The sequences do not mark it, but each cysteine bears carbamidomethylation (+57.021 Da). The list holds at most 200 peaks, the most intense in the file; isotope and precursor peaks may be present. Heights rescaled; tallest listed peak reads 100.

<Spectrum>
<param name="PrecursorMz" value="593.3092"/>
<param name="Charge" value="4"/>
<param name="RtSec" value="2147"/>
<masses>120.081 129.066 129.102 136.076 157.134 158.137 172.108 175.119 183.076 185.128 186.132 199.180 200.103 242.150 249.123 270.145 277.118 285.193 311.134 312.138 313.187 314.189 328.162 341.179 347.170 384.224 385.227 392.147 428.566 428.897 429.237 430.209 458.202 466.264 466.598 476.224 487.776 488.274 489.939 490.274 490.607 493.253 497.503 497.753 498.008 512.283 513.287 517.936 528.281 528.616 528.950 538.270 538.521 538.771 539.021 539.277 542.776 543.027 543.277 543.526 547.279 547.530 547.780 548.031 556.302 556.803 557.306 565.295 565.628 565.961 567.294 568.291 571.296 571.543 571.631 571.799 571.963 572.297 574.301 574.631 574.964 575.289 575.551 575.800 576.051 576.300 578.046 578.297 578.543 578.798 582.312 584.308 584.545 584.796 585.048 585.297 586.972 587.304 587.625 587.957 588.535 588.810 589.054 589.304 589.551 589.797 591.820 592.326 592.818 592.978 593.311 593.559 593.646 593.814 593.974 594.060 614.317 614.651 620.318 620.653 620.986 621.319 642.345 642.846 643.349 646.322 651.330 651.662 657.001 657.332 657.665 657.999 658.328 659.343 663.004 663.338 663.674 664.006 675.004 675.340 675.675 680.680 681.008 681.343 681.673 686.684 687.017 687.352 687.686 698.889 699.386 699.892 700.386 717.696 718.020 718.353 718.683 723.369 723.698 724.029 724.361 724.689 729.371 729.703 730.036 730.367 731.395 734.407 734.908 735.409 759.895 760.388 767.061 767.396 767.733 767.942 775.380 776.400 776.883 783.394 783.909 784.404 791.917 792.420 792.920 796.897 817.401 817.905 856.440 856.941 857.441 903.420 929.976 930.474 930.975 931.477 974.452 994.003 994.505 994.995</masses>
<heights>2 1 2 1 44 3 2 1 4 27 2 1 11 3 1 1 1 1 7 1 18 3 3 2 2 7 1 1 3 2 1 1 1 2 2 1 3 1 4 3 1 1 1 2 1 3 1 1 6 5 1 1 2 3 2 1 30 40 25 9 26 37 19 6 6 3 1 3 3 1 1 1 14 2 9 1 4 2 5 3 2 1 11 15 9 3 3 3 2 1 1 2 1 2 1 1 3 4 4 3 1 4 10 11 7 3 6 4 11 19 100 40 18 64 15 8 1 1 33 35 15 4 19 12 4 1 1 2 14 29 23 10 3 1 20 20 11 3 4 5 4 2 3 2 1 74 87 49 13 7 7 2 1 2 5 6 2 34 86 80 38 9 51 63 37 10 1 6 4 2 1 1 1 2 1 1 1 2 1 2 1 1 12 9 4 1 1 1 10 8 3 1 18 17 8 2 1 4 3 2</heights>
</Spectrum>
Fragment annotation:
mz,ion
120.081,imm(F)
157.134,a2
158.137,a2 iso1
172.108,internal QA-CO
175.119,y1
185.128,b2
186.132,b2 iso1
200.103,internal QA
242.150,internal LQ
249.123,internal FE-CO
277.118,internal FE
285.193,a3
313.187,b3
314.189,b3 iso1
328.162,internal QAQ
347.170,internal AQF
384.224,b4
385.227,b4 iso1
392.147,internal FED
428.566,y11+++
428.897,y11+++ iso1
466.264,y12+++
466.598,y12+++ iso1
487.776,y8++
488.274,y8++ iso1
489.939,y13+++
490.274,y13+++ iso1
490.607,y13+++ iso2
512.283,b5
513.287,b5 iso1
528.281,y14+++
528.616,y14+++ iso1
528.950,y14+++ iso2
547.279,y19++++
547.530,y19++++ iso1
547.780,y19++++ iso2
548.031,y19++++ iso3
556.302,y9++
556.803,y9++ iso1
557.306,y9++ iso2
571.296,y15+++
571.631,y15+++ iso1
571.963,y15+++ iso2
572.297,y15+++ iso3
575.551,y20++++
575.800,y20++++ iso1
576.051,y20++++ iso2
576.300,y20++++ iso3
588.810,parent-H2O++++
589.054,parent-NH3++++
589.304,parent-NH3++++ iso1
589.551,parent-NH3++++ iso2
589.797,parent-NH3++++ iso3
593.311,parent++++
593.559,parent++++ iso1
593.814,parent++++ iso2
594.060,parent++++ iso3
620.318,y16+++
620.653,y16+++ iso1
620.986,y16+++ iso2
621.319,y16+++ iso3
642.345,y11++
642.846,y11++ iso1
643.349,y11++ iso2
663.004,y17+++
663.338,y17+++ iso1
663.674,y17+++ iso2
664.006,y17+++ iso3
686.684,y18+++
687.017,y18+++ iso1
687.352,y18+++ iso2
687.686,y18+++ iso3
698.889,y12++
699.386,y12++ iso1
699.892,y12++ iso2
729.371,y19+++
729.703,y19+++ iso1
730.036,y19+++ iso2
730.367,y19+++ iso3
734.407,y13++
734.908,y13++ iso1
735.409,y13++ iso2
767.061,y20+++
767.396,y20+++ iso1
767.733,y20+++ iso2
791.917,y14++
792.420,y14++ iso1
792.920,y14++ iso2
856.440,y15++
856.941,y15++ iso1
857.441,y15++ iso2
903.420,b8
929.976,y16++
930.474,y16++ iso1
930.975,y16++ iso2
931.477,y16++ iso3
974.452,b9
994.003,y17++
994.505,y17++ iso1
Candidates, best first:
#1 ALQAQFEDAITAHQRETTALR | almost certain, 99%
Mods: none
Elemental formula: C101H164N32O34
Calculated monoisotopic mass: 2369.2088 Da
Neutral mass: 2369.208 Da
Order not shown by the fragments: T11-A12, Q14-L20

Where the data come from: Sample conditions: run type: standard. The fragmentation method was HCD. The peptides are synthetic standards.